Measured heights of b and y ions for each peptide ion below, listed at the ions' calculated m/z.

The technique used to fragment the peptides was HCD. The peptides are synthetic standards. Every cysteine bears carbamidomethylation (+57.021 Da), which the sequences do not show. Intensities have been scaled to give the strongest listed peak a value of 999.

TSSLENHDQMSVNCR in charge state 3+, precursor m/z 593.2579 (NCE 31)
175.119|319 y1
189.087|652 b2
225.100|41 y3 2+
274.634|36 y4 2+
276.119|67 b3
335.150|105 y2
383.670|13 y6 2+
389.203|3 b4
449.193|446 y3
505.213|16 y8 2+
506.720|35 b9 2+
518.246|15 b5
548.261|364 y4
573.743|210 y9 2+
630.764|298 y10 2+
632.289|11 b6
635.293|815 y5
695.285|234 y11 2+
751.827|483 y12 2+
766.333|325 y6
769.348|30 b7
795.343|999 y13 2+
802.327|7 b14 2+
838.859|455 y14 2+
884.374|46 b8
894.392|281 y7
1009.419|317 y8
1012.433|34 b9
1143.474|16 b10
1146.478|155 y9
1260.521|24 y10
1389.563|70 y11

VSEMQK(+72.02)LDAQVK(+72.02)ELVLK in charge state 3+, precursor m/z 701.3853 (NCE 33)
147.113|999 y1
187.108|347 b2
260.197|805 y2
316.150|417 b3
388.186|226 b6 2+
601.392|285 y5
775.365|339 b6
801.508|938 y6
900.576|948 y7
1099.672|213 y9
1214.699|287 y10

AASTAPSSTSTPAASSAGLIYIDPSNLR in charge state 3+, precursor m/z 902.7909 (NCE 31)
143.081|47 b2
175.119|145 y1
230.114|43 b3
288.203|38 y2
293.669|8 y5 2+
331.161|91 b4
402.198|237 b5
489.278|12 y4
499.251|21 b6
586.283|25 b7
586.331|999 y5
602.340|4 y10 2+
673.315|16 b8
701.358|225 y6
753.402|1 y14 2+
774.363|28 b9
814.442|222 y7
962.443|49 b11
977.505|434 y8
1090.589|205 y9
1104.561|7 y22 2+
1130.532|13 b13
1153.087|4 y23 2+
1188.606|7 y24 2+
1201.570|9 b14
1203.673|27 y10
1260.695|69 y11
1288.602|16 b15
1331.732|22 y12
1418.764|3 y13
1446.671|8 b17
1503.692|6 b18
1505.796|5 y14
1576.833|10 y15
1616.776|4 b19
1729.860|2 b20
1744.923|11 y17

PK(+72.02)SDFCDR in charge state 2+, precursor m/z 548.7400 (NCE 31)
175.119|999 y1
298.176|330 b2
385.208|34 b3
461.684|23 b7 2+
500.235|168 b4
647.304|20 b5

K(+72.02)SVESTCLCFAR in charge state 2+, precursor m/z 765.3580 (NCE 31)
175.119|801 y1
246.156|118 y2
288.155|999 b2
387.224|759 b3
393.224|173 y3
507.728|51 y8 2+
516.266|219 b4
603.298|47 b5
665.300|5 y11 2+
704.346|72 b6

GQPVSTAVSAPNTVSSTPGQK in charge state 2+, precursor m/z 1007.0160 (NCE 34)
186.087|402 b2
283.140|269 b3
382.208|117 b4
429.246|999 y4
530.293|261 y5
617.325|149 y6
704.357|404 y7
803.426|170 y8
1115.569|991 y11
1186.606|375 y12
1273.638|521 y13
1372.707|213 y14
1443.744|253 y15
1544.792|129 y16
1631.823|166 y17

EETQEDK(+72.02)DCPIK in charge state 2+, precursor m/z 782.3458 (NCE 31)
147.113|717 y1
259.092|578 b2
260.197|96 y2
357.250|999 y3
360.140|249 b3
524.209|15 b8 2+
602.779|6 y9 2+
709.293|33 b11 2+
1047.411|7 b8

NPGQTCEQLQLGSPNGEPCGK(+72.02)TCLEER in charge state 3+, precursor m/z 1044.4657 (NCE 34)
175.119|999 y1
212.103|941 b2
269.124|623 b3
304.162|724 y2
397.183|566 b4
433.204|538 y3
1064.504|337 y8
1213.539|981 b22 2+
1326.611|534 b12
1621.694|693 y13

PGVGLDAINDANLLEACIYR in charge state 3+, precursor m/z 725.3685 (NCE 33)
155.081|109 b2
175.119|219 y1
254.150|73 b3
311.171|59 b4
338.182|147 y2
424.255|158 b5
451.266|90 y3
539.282|200 b6
610.320|218 b7
611.297|197 y4
682.334|488 y5
723.404|236 b8
811.377|999 y6
837.446|57 b9
924.461|805 y7
952.473|291 b10
1023.511|108 b11
1037.545|161 y8
1137.553|405 b12
1151.588|172 y9
1222.625|65 y10
1250.638|83 b13

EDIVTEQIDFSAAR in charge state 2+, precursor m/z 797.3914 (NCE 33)
175.119|803 y1
245.077|658 b2
358.161|427 b3
404.225|147 y4
551.294|220 y5
666.321|223 y6
779.405|259 y7
907.463|354 y8
1036.506|289 y9
1137.553|999 y10
1236.622|500 y11

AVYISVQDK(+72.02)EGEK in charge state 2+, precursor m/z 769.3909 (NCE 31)
147.113|205 y1
171.113|336 b2
276.155|23 y2
333.177|103 y3
334.176|728 b3
447.260|37 b4
453.214|20 y7 2+
462.219|93 y4
534.292|130 b5
602.806|20 y10 2+
603.306|4 b10 2+
633.361|6 b6
662.336|147 y5
684.338|30 y11 2+
696.338|3 b12 2+
761.419|7 b7
777.362|196 y6
905.421|359 y7
1004.490|205 y8
1091.521|999 y9
1204.606|230 y10
1205.605|120 b10
1367.669|113 y11

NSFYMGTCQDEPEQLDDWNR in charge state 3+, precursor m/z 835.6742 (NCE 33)
175.119|546 y1
202.082|212 b2
289.162|233 y2
349.151|567 b3
475.241|457 y3
512.214|195 b4
586.770|320 y9 2+
590.268|359 y4
705.295|441 y5
818.379|612 y6
946.438|361 y7
1075.480|243 y8
1172.533|999 y9
1416.603|132 y11

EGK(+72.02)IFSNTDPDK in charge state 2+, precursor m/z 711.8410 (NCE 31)
147.113|175 y1
262.140|41 y2
345.159|25 y6 2+
359.193|612 y3
387.187|849 b3
474.219|113 y4
500.271|42 b4
575.267|82 y5
618.809|8 y10 2+
647.320|82 y11 2+
647.340|82 b5
689.310|126 y6
734.372|20 b6
776.342|540 y7
923.411|999 y8
949.463|20 b8
1036.495|240 y9

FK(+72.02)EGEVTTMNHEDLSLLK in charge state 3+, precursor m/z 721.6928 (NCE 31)
147.113|999 y1
187.144|60 y3 2+
260.197|235 y2
332.153|33 b5 2+
348.192|865 b2
373.281|21 y3
460.313|154 y4
477.234|274 b3
477.766|188 y8 2+
534.256|93 b4
573.397|142 y5
600.308|10 y10 2+
650.832|253 y11 2+
663.298|569 b5
701.356|30 y12 2+
738.327|46 b12 2+
750.890|284 y13 2+
762.367|145 b6
815.411|71 y14 2+
817.467|119 y7
843.922|296 y15 2+
852.383|14 b14 2+
908.443|500 y16 2+
1008.501|170 y17 2+
1068.568|222 y9
1095.503|74 b9
1199.609|168 y10
1300.657|64 y11
1401.704|57 y12